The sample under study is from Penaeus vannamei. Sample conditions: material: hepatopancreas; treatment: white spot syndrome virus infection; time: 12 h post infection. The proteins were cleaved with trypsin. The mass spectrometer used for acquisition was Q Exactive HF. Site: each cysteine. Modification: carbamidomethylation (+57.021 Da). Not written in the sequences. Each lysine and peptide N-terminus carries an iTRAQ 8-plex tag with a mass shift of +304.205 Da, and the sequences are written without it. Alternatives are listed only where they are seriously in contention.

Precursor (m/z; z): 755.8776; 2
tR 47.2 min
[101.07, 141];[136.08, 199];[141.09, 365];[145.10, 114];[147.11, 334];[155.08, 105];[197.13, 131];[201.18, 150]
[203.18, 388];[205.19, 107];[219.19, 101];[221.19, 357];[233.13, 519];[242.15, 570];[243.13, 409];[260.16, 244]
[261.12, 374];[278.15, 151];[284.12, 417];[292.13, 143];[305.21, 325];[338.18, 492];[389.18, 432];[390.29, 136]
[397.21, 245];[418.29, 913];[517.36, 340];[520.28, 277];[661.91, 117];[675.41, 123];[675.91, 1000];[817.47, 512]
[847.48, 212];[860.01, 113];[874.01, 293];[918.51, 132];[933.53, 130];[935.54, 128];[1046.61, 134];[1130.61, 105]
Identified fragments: imm Q (101.07); imm Y (136.08); y2 (338.18); a1 (390.29); b1 (418.29)
Candidate: LQSYFDDYR
Confidence in the match: 0.90
Other possibilities: none close
Calculated monoisotopic mass: 1509.7407 Da